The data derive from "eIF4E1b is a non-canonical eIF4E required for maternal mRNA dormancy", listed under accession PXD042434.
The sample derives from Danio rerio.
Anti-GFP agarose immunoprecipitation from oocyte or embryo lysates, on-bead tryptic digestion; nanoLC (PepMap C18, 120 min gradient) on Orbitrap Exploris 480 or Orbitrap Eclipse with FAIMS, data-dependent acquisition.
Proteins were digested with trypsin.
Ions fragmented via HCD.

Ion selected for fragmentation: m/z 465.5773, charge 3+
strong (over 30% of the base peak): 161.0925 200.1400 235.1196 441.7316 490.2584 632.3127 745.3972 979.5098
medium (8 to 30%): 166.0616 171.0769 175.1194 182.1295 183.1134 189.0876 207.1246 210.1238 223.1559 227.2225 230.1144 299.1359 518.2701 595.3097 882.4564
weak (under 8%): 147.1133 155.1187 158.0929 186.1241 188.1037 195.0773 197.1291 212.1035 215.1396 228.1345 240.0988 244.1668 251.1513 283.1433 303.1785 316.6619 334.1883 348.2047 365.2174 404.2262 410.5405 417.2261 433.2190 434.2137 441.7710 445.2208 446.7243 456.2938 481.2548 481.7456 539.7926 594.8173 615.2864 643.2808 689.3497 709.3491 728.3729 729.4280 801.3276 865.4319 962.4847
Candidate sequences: {"STQVPHINNTQR": "very strong"}
Molecular formula: C57H95N21O20 | Calculated mass: 1393.7062 Da | Precursor mass error: +2.8 ppm | Bond coverage: 10 of 11 | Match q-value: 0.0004 | From protein: Polyadenylate-binding protein 1-like isoform X1 (pabpc1l, A0AC58G6B4) | Cleavage: one end was not made by the enzyme
What each peak is: 158.0929 (y1-NH3) | 161.0925 (a2) | 171.0769 (b2-H2O) | 175.1194 (y1) | 189.0876 (b2) | 197.1291 (int VP) | 200.1400 (int QV-CO) | 207.1246 (int PH-CO) | 212.1035 (int TQ-H2O) | 223.1559 (int HI-CO) | 228.1345 (int QV) | 230.1144 (int TQ) | 235.1196 (int PH) | 251.1513 (int HI) | 299.1359 (b3-H2O) | 303.1785 (y2) | 316.6619 (y5²⁺) | 334.1883 (int VPH) | 348.2047 (int PHI) | 404.2262 (y3) | 433.2190 (y7-NH3²⁺) | 441.7316 (y7²⁺) | 481.2548 (y8-H2O²⁺) | 481.7456 (y8-NH3²⁺) | 490.2584 (y8²⁺) | 518.2701 (y4) | 539.7926 (y9²⁺) | 594.8173 (y10-H2O²⁺) | 595.3097 (y10-NH3²⁺) | 615.2864 (y5-NH3) | 632.3127 (y5) | 728.3729 (y6-NH3) | 745.3972 (y6) | 865.4319 (y7-NH3) | 882.4564 (y7) | 962.4847 (y8-NH3) | 979.5098 (y8)